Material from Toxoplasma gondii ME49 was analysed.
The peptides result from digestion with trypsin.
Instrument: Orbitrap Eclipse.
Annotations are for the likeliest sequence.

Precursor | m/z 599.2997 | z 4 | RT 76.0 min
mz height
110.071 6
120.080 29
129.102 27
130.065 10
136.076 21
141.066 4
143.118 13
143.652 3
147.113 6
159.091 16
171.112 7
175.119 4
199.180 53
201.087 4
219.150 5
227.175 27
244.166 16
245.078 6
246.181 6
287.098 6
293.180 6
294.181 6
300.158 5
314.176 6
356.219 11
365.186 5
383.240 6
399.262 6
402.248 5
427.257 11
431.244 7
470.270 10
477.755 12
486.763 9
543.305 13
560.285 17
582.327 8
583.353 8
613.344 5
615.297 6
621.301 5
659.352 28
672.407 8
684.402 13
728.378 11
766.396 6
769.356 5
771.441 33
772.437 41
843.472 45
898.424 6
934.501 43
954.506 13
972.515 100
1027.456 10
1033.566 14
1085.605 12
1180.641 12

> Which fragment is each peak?
imm. H 110.07
imm. F 120.08
y1-H2O 129.10
imm. Y 136.08
y1 147.11
imm. W 159.09
y2 246.18
internal DNG 287.10
y3 383.24
y4 470.27
y5 583.35
b6 613.34
y6 684.40
b7 728.38
y7 771.44
y8 934.50
y9 1033.57
y10 1180.64

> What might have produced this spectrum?
IKGGAWDEDNGAFVYSTLSHVK
P(correct): 99%

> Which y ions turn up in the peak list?
y1, y2, y3, y4, y5, y6, y7, y8, y9 and y10.

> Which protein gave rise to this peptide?
Coatomer protein complex, subunit alpha, putative (TGME49_240650, A0A125YGM1), residues 585 to 606.